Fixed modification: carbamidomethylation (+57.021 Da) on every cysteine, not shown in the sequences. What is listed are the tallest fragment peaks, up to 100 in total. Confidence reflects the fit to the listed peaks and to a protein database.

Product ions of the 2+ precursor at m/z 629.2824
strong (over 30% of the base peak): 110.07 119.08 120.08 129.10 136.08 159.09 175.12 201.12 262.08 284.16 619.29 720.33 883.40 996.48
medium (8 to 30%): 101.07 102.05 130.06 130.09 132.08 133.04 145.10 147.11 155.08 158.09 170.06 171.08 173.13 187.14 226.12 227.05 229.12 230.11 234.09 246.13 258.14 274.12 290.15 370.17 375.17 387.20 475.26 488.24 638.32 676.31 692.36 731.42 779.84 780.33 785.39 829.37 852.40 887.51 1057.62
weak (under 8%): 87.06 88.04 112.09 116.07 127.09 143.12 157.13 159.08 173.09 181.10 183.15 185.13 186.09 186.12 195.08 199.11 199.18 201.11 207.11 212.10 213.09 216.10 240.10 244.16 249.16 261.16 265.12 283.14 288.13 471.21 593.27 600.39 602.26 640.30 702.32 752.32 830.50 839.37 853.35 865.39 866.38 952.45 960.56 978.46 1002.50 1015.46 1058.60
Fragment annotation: y1 +R 175.12; y2 +D 290.15; y3 +P 387.20; y4 +T 488.24; y5 +M 619.29; y6 +T 720.33; y7 +Y 883.40; y8 +L 996.48; b2 +TC 262.08; b3 +L 375.17; y1-NH3 158.09; y3-NH3 370.17; y5-NH3 602.26; y6-H2O 702.32; y7-H2O 865.39; y8-H2O 978.46; a2 234.09; int(TP-H2O) 181.10; int(TP) 199.11; int(PD) 213.09; int(CL-CO) 246.13; int(YT) 265.12; int(CL) 274.12; immonium D 88.04; immonium R-NH3 112.09; immonium C(cam) 133.04; immonium Y 136.08
Putative IDs:
1) TCLYTMTPDR, probability 0.99
Formula: C52H84N14O18S2
Explained intensity: 43%
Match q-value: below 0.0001
Precursor neutral mass: 1256.550 Da

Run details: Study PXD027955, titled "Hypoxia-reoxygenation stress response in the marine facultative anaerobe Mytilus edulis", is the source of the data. Sample source (organism): Mytilus edulis. Experimental condition: material: digestive gland mitochondria; extract: phosphoprotein enrichment; treatment: hypoxia-reoxygenation (10 min anoxia, 15 min reoxygenation). The sample was digested using trypsin. Spectra were acquired on Q Exactive.